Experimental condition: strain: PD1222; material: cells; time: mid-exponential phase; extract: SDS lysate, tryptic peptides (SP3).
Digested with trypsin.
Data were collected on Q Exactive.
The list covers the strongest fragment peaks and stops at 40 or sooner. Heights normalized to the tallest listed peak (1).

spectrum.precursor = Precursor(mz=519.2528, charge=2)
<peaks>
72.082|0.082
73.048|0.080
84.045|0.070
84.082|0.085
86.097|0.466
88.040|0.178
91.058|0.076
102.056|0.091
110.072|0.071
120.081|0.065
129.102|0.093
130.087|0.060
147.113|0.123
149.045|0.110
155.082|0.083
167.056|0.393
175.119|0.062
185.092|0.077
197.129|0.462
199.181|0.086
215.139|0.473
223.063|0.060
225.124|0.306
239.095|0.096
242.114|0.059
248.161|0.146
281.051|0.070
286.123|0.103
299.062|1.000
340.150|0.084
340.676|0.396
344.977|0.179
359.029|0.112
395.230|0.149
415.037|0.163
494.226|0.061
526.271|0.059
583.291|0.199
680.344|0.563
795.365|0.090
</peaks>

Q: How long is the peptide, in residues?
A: It has 9 residues.

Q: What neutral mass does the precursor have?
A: The expression (m/z − 1.00728) × 2 evaluates to 1036.491 Da.

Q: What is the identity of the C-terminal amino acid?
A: Lysine, i.e. K.

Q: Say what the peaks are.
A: 147.113 is y1 | 248.161 is y2 | 395.230 is y3 | 526.271 is y4 | 583.291 is y5 | 680.344 is y6 | 340.676 is y6++ | 795.365 is y7 | 129.102 is y1-H2O | 130.087 is y1-NH3 | 225.124 is b2-H2O | 340.150 is b3-H2O | 494.226 is b5-H2O | 102.056 is a1 | 215.139 is a2 | 155.082 is internal PG | 286.123 is internal PGM | 84.045 is imm E-H2O | 84.082 is imm K-NH3 | 86.097 is imm L/I | 88.040 is imm D | 120.081 is imm F

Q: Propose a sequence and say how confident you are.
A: ELDPGMFTK
Confidence: 0.99